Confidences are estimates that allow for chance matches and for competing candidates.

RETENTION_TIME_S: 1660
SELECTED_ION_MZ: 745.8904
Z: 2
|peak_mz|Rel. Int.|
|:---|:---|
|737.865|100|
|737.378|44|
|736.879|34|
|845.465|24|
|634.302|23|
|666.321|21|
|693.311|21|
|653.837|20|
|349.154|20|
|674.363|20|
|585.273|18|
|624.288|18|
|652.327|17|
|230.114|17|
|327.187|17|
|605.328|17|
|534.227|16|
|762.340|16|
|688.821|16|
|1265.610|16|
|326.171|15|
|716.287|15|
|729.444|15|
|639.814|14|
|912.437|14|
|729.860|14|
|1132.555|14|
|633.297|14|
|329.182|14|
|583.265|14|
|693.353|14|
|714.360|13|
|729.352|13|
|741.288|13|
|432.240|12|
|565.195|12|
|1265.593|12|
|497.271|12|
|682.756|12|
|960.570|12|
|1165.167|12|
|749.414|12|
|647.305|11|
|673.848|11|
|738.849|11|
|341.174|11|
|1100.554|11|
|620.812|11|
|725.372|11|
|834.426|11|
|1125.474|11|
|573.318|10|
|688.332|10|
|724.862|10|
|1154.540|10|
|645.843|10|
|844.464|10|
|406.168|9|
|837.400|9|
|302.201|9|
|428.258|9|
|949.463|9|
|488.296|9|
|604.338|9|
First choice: GSNFQLDQLQGRK (90%)
Modified residues: none
Mass error: +1.7 ppm
Cleavages seen: 5 of 12
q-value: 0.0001
Peak assignments: parent-NH3 2+ at 737.378; parent-H2O 2+ at 736.879; b_5 at 534.227; b_7 at 762.340; y_6 at 729.444; b_6 at 647.305; y_7 at 844.464; b_4 at 406.168; y_4 at 488.296

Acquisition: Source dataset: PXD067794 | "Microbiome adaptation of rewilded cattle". The material is from Bos taurus. Recorded for this sample: material: feces; setting: rewilded free-ranging herd, forest and coastal foraging; extract: microbial cell protein, in-gel tryptic digest. Digestion was done with trypsin. The instrument used was timsTOF Pro.